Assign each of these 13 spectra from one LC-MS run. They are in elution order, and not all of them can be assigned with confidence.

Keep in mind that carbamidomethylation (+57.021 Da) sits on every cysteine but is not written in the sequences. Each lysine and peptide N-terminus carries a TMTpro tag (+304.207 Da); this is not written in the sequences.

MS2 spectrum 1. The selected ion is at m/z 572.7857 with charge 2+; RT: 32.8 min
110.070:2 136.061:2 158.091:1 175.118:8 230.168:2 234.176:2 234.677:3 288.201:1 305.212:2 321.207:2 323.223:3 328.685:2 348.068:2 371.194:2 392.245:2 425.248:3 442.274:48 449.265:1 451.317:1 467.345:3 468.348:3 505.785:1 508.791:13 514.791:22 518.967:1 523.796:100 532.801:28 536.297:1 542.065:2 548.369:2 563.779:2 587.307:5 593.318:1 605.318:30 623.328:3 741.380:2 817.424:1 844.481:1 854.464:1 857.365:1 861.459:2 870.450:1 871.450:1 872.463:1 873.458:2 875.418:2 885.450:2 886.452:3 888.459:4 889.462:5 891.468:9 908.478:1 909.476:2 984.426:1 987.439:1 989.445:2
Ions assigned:
175.118 → y1 +R
288.201 → y2 +L
442.274 → y4 +PG
392.245 → b1 +S
449.265 → b2 +G
536.297 → b3 +S
857.365 → b6 +S[Phospho]PG
158.091 → y1-NH3
425.248 → y4-NH3
605.318 → b4-H3PO4
523.796 → precursor-H3PO4 2+
563.779 → precursor-H2O 2+
305.212 → intact tag
Candidate: SGSS[Phospho]PGLR (confidence 99%)
Calculated mass: 1143.5610 Da

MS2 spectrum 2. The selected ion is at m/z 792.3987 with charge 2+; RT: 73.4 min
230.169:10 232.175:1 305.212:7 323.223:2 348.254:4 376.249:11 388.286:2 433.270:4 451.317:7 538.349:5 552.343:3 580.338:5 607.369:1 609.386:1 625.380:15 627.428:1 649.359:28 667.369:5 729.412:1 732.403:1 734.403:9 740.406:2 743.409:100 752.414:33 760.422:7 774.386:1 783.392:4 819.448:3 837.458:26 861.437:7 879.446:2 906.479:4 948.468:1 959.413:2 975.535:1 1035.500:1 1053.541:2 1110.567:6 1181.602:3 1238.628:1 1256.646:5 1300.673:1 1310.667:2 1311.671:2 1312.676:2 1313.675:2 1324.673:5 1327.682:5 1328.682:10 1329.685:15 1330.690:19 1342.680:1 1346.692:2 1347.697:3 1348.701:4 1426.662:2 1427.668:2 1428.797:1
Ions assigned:
451.317 → y1 +K
538.349 → y2 +S
625.380 → y3 +S
740.406 → y4 +D
837.458 → y5 +P
376.249 → b1 +A
433.270 → b2 +G
580.338 → b3 +F
959.413 → b6 +S[Phospho]PD
607.369 → y3-H2O
819.448 → y5-H2O
906.479 → y6-H3PO4
1053.541 → y7-H3PO4
1110.567 → y8-H3PO4
649.359 → b4-H3PO4
861.437 → b6-H3PO4
948.468 → b7-H3PO4
1035.500 → b8-H3PO4
348.254 → a1
552.343 → a3
743.409 → precursor-H3PO4 2+
783.392 → precursor-H2O 2+
305.212 → intact tag
Candidate: AGFS[Phospho]PDSSK (confidence 99%)
Calculated mass: 1582.7889 Da

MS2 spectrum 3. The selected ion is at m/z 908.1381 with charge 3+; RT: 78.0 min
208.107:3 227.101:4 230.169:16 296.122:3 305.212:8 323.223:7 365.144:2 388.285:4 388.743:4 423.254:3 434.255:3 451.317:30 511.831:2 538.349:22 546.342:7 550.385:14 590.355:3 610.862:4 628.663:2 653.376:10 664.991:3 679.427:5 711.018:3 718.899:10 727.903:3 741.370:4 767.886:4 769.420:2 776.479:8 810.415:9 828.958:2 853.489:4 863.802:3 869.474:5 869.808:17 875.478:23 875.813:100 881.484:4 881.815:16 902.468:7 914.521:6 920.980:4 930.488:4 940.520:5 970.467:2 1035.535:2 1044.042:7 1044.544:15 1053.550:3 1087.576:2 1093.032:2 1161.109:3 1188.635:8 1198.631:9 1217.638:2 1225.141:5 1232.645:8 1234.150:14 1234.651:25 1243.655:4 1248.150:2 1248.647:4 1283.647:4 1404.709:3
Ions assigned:
451.317 → y1 +K
538.349 → y2 +S
653.376 → y3 +D
853.489 → y5 +SI
940.520 → y6 +S
1188.635 → y8 +TF
1404.709 → y10 +TD
434.255 → b1 +E
590.355 → b2 +R
511.831 → b3 2+ +K
767.886 → b7 2+
1093.032 → b13 2+
546.342 → b4-H3PO4 2+
610.862 → b5-H3PO4 2+
718.899 → b7-H3PO4 2+
769.420 → b8-H3PO4 2+
970.467 → b11-NH3 2+
1044.042 → b13-H3PO4 2+
875.478 → precursor-H3PO4 3+
902.468 → precursor-NH3 3+
305.212 → intact tag
1044.544 → b13-H3PO4 2+ M+1
Candidate: ERKS[Phospho]ETDTFSSIDSK (confidence 99%)
Calculated mass: 2721.4044 Da

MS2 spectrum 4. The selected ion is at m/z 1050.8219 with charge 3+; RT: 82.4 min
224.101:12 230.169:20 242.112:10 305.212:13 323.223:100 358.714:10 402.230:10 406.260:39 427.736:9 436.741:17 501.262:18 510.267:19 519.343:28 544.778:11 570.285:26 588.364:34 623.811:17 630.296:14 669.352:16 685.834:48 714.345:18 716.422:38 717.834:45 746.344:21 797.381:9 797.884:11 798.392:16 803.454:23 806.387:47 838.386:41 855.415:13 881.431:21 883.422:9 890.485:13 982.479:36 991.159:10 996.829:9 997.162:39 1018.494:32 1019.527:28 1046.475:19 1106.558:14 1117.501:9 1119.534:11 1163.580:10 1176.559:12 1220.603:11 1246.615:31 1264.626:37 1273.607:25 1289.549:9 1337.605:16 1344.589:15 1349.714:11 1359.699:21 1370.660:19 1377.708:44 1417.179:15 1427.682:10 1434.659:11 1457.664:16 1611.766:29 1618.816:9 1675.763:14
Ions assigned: none made
Candidate: unassigned

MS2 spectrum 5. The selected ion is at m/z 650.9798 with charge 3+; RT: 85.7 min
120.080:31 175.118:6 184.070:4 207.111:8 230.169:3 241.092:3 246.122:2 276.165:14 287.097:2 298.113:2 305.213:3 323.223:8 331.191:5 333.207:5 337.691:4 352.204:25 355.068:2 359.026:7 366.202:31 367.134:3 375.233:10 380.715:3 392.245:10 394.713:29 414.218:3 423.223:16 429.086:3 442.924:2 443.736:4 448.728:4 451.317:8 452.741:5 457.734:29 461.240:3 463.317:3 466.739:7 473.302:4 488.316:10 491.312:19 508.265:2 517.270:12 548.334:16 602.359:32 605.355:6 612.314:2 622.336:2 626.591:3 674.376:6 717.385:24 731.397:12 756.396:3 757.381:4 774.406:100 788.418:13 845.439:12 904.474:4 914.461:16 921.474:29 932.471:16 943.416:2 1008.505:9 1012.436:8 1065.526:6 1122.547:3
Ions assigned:
175.118 → y1 +R
276.165 → y2 +T
375.233 → y3 +V
488.316 → y4 +L
602.359 → y5 +N
717.385 → y6 +D
774.406 → y7 +G
921.474 → y8 +F
461.240 → y8 2+
1008.505 → y9 +S
1065.526 → y10 +G
1122.547 → y11 +G
392.245 → b1 +S
491.312 → b2 +V
548.334 → b3 +G
605.355 → b4 +G
943.416 → b8
756.396 → y7-H2O
757.381 → y7-NH3
473.302 → b2-H2O
674.376 → b5-H3PO4
731.397 → b6-H3PO4
788.418 → b7-H3PO4
845.439 → b8-H3PO4
932.471 → b9-H3PO4
1012.436 → b9-H2O
463.317 → a2
287.097 → internal GDN
120.080 → F immonium
305.213 → intact tag
Candidate: SVGGS[Phospho]GGGSFGDNLVTR (confidence 99%)
Calculated mass: 1949.9169 Da

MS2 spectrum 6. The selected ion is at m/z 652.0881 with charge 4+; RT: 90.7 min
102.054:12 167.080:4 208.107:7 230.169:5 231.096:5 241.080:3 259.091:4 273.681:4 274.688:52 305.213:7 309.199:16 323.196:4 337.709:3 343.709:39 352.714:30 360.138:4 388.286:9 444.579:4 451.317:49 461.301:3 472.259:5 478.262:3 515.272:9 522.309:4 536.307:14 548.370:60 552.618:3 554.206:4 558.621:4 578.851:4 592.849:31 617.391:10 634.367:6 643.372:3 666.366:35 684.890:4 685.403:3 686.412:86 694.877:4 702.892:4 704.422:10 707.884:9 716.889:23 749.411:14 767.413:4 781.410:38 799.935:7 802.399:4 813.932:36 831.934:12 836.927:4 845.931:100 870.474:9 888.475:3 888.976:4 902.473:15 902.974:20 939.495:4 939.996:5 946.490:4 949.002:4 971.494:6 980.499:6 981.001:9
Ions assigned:
451.317 → y1 +K
548.370 → y2 +P
274.688 → y2 2+
802.399 → y4 +SS[Phospho]
536.307 → b7 2+
592.849 → b8 2+ +L
666.366 → b9 2+ +M[Oxidation]
716.889 → b10 2+ +T
781.410 → b11 2+ +E
845.931 → b12 2+ +E
902.473 → b13 2+ +L
617.391 → y3-H3PO4
309.199 → y3-H3PO4 2+
704.422 → y4-H3PO4
352.714 → y4-H3PO4 2+
478.262 → b6-NH3 2+
707.884 → b10-H2O 2+
836.927 → b12-H2O 2+
980.499 → b15-H3PO4 2+
231.096 → internal TE
241.080 → internal EE-H2O
259.091 → internal EE
360.138 → internal TEE
102.054 → E immonium
305.213 → intact tag
902.974 → b13 2+ M+1
981.001 → b15-H3PO4 2+ M+1
Candidate: SERPPTVLM[Oxidation]TEELSS[Phospho]PK (confidence 99%)
Calculated mass: 2604.3367 Da

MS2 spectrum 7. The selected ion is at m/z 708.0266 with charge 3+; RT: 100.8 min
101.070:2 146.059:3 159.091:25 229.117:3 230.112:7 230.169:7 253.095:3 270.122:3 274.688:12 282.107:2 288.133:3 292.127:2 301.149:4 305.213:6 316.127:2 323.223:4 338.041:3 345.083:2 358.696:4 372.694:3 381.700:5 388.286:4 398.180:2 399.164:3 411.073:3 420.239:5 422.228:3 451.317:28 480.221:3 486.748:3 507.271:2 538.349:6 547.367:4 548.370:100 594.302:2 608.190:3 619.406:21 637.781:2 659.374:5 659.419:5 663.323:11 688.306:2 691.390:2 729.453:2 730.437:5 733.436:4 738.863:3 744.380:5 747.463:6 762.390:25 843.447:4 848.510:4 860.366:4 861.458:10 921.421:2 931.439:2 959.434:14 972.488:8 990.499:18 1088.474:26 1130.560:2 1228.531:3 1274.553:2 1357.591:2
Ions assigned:
451.317 → y1 +K
548.370 → y2 +P
274.688 → y2 2+
619.406 → y3 +A
747.463 → y4 +Q
848.510 → y5 +T
420.239 → b1 +D
507.271 → b2 +S
594.302 → b3 +S
860.366 → b5 +S[Phospho]V
959.434 → b6 +V
1088.474 → b7 +E
1274.553 → b8 +W
729.453 → y4-H2O
730.437 → y4-NH3
663.323 → b4-H3PO4
762.390 → b5-H3PO4
861.458 → b6-H3PO4
990.499 → b7-H3PO4
1357.591 → b9-H2O
931.439 → a6
229.117 → internal VE
230.112 → internal TQ
270.122 → internal WT-H2O
288.133 → internal WT
301.149 → internal TQA
316.127 → internal EW
101.070 → Q immonium
159.091 → W immonium
305.213 → intact tag
Candidate: DSSS[Phospho]VVEWTQAPK (confidence 95%)
Calculated mass: 2121.0640 Da

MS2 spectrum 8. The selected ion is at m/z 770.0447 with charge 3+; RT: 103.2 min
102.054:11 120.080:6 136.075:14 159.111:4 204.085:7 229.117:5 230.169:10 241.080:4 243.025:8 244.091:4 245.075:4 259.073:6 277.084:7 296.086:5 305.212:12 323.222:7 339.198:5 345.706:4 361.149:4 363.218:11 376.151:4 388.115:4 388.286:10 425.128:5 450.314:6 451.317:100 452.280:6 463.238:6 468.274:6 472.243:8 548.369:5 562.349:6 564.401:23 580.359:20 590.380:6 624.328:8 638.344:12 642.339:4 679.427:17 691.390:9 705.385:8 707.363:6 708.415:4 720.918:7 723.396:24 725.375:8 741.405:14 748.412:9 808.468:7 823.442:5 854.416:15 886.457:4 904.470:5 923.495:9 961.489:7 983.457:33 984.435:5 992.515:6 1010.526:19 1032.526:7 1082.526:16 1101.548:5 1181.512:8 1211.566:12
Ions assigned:
451.317 → y1 +K
564.401 → y2 +L
679.427 → y3 +D
808.468 → y4 +E
923.495 → y5 +D
1010.526 → y6 +S
468.274 → b1 +Y
642.339 → b3 +SS
741.405 → b4 +V
904.470 → b5 +Y
961.489 → b6 +G
1032.526 → b7 +A
992.515 → y6-H2O
624.328 → b3-H2O
723.396 → b4-H2O
886.457 → b5-H2O
1101.548 → b8-H3PO4
1181.512 → b8-H2O
229.117 → internal DL
245.075 → internal DE
102.054 → E immonium
136.075 → Y immonium
305.212 → intact tag
Candidate: YSSVYGAS[Phospho]VSDEDLK (confidence 95%)
Calculated mass: 2307.1169 Da

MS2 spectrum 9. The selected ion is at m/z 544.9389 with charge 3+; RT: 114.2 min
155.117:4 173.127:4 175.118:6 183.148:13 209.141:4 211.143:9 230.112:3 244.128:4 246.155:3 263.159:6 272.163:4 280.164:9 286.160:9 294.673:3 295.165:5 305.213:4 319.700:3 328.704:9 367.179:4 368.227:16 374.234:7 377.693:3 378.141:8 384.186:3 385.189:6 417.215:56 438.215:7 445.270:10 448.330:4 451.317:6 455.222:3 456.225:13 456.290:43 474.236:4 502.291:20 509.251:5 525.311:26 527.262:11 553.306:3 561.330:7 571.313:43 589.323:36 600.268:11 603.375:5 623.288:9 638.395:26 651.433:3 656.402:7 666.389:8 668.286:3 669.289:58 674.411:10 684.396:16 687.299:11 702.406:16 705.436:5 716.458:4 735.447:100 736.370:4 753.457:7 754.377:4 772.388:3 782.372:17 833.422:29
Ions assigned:
175.118 → y1 +R
246.155 → y2 +A
456.290 → y4 +PL
623.288 → y5 +S[Phospho]
736.370 → y6 +L
833.422 → y7 +P
417.215 → y7 2+
600.268 → b3 +S[Phospho]AG
687.299 → b4 +S
525.311 → y5-H3PO4
263.159 → y5-H3PO4 2+
638.395 → y6-H3PO4
319.700 → y6-H3PO4 2+
735.447 → y7-H3PO4
368.227 → y7-H3PO4 2+
445.270 → b2-H3PO4
502.291 → b3-H3PO4
589.323 → b4-H3PO4
669.289 → b4-H2O
702.406 → b5-H3PO4
782.372 → b5-H2O
183.148 → internal IP-CO
211.143 → internal IP
378.141 → internal PLS[Phospho]
305.213 → intact tag
Candidate: S[Phospho]AGSIPLS[Phospho]PLAR (confidence 98%)
Calculated mass: 1631.8010 Da

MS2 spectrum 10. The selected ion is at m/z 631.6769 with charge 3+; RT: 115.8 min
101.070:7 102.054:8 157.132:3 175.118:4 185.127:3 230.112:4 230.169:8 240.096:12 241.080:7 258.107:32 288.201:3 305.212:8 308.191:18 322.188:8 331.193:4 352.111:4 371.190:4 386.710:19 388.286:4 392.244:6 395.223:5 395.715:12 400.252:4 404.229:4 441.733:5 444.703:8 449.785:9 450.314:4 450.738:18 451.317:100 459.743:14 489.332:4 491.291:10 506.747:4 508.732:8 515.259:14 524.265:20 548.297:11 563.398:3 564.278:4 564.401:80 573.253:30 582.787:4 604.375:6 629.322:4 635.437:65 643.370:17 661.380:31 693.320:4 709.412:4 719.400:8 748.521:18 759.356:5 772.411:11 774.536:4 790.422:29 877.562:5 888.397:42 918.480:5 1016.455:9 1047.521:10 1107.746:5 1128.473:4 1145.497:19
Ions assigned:
451.317 → y1 +K
564.401 → y2 +L
635.437 → y3 +A
748.521 → y4 +L
877.562 → y5 +E
392.244 → b1 +S
759.356 → b4 +S[Phospho]SL
888.397 → b5 +E
1016.455 → b6 +Q
1145.497 → b7 +E
548.297 → b3-H3PO4
661.380 → b4-H3PO4
790.422 → b5-H3PO4
918.480 → b6-H3PO4
1047.521 → b7-H3PO4
1128.473 → b7-NH3
157.132 → internal LA-CO
185.127 → internal LA
230.112 → internal EQ-CO
240.096 → internal EQ-H2O
258.107 → internal EQ
371.190 → internal LEQ
101.070 → Q immonium
102.054 → E immonium
305.212 → intact tag
Candidate: SS[Phospho]SLEQELALK (confidence 50%); SSS[Phospho]LEQELALK (confidence 45%); S[Phospho]SSLEQELALK (confidence 5%)

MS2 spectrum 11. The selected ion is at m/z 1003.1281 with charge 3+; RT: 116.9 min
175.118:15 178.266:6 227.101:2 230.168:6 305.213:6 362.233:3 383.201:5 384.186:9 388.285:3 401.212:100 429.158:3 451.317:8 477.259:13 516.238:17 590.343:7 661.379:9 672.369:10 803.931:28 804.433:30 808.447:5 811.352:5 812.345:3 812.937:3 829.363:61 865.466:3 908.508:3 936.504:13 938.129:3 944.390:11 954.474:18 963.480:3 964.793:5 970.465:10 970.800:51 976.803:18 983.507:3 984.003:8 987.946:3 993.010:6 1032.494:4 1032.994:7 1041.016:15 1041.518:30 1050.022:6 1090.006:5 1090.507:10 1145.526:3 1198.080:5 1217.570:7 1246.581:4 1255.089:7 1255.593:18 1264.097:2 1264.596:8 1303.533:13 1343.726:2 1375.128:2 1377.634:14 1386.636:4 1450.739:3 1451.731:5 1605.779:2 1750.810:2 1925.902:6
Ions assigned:
175.118 → y1 +R
401.212 → y3 +PE
516.238 → y4 +D
829.363 → y7 +PTD
944.390 → y8 +D
1303.533 → y11 +PFD
362.233 → b1 +G
477.259 → b2 +D
590.343 → b3 +L
661.379 → b4 +A
808.447 → b5 +F
865.466 → b6 +G
936.504 → b7 +A
1343.726 → b11
672.369 → b11 2+
1032.494 → b17 2+
1090.006 → b18 2+ +D
383.201 → y3-H2O
384.186 → y3-NH3
811.352 → y7-H2O
803.931 → b14-H3PO4 2+
983.507 → b17-H3PO4 2+
1041.016 → b18-H3PO4 2+
1255.089 → b22-H3PO4 2+
908.508 → a7
970.465 → precursor-H3PO4 3+
227.101 → internal PE
429.158 → internal DDPT
305.213 → intact tag
804.433 → b14-H3PO4 2+ M+1
1032.994 → b17 2+ M+1
1041.518 → b18-H3PO4 2+ M+1
1090.507 → b18 2+ M+1
1255.593 → b22-H3PO4 2+ M+1
Candidate: GDLAFGAPGPRPPS[Phospho]PFDDPTDDPER (confidence 98%)
Calculated mass: 3006.3721 Da

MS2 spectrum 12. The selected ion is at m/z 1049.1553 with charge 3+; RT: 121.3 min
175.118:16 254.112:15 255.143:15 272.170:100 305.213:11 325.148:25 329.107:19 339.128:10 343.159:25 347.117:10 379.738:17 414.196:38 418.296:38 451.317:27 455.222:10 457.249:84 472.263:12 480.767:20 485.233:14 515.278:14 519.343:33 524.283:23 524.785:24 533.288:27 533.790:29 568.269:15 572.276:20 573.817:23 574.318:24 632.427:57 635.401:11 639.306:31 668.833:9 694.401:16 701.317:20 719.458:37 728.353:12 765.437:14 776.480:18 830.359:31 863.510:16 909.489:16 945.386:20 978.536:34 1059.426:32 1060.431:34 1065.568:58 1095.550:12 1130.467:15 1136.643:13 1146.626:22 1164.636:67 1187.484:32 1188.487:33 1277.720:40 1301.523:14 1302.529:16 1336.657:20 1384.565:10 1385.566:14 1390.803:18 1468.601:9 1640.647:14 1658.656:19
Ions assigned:
175.118 → y1 +R
272.170 → y2 +P
457.249 → y4 +GQ
572.276 → y5 +D
701.317 → y6 +E
830.359 → y7 +E
945.386 → y8 +D
1059.426 → y9 +N
1130.467 → y10 +A
1187.484 → y11 +G
1301.523 → y12 +N
418.296 → b1 +L
519.343 → b2 +T
632.427 → b3 +L
719.458 → b4 +S
776.480 → b5 +G
863.510 → b6 +S
978.536 → b7 +D
1065.568 → b8 +S
1164.636 → b9 +V
1277.720 → b10 +I
1390.803 → b11 +L
255.143 → y2-NH3
1384.565 → y13-H3PO4
1146.626 → b9-H2O
1136.643 → a9
347.117 → internal SGSD
305.213 → intact tag
1060.431 → y9 M+1
1188.487 → y11 M+1
1302.529 → y12 M+1
1385.566 → y13-H3PO4 M+1
Candidate: LTLSGSDSVILGDTT[Phospho]NGANDEEDGQPR (confidence 85%); LTLSGSDSVILGDT[Phospho]TNGANDEEDGQPR (confidence 15%)
Calculated mass: 3144.4421 Da

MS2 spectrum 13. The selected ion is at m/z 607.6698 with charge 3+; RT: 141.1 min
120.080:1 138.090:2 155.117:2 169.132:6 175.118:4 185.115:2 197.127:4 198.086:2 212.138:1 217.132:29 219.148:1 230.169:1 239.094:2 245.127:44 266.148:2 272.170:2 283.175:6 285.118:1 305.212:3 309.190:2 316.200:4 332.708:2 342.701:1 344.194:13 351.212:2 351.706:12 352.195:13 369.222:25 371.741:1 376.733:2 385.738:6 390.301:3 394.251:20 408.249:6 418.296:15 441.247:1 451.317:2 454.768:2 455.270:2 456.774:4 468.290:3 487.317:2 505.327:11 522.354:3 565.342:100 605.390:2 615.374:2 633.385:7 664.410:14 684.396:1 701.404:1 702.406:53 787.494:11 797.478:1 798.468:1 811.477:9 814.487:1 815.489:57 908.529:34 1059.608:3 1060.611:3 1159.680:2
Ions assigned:
175.118 → y1 +R
272.170 → y2 +P
369.222 → y3 +P
185.115 → y3 2+
468.290 → y4 +V
565.342 → y5 +P
283.175 → y5 2+
664.410 → y6 +V
332.708 → y6 2+
811.477 → y7 +F
908.529 → y8 +P
454.768 → y8 2+
418.296 → b1 +L
505.327 → b2 +S
633.385 → b3 +Q
351.212 → y3-H2O
352.195 → y3-NH3
487.317 → b2-H2O
615.374 → b3-H2O
702.406 → b4-H3PO4
815.489 → b5-H3PO4
1059.608 → b7-H3PO4
390.301 → a1
605.390 → a3
169.132 → internal VP-CO
197.127 → internal VP
217.132 → internal PF-CO
245.127 → internal PF
344.194 → internal PFV
441.247 → internal PFVP
120.080 → F immonium
305.212 → intact tag
1060.611 → b7-H3PO4 M+1
Candidate: LSQS[Phospho]IPFVPVPPR (confidence 99%)
Calculated mass: 1819.9922 Da

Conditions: Experimental condition: fraction: 6. enzyme=trypsin. The technique used to fragment the peptides was HCD.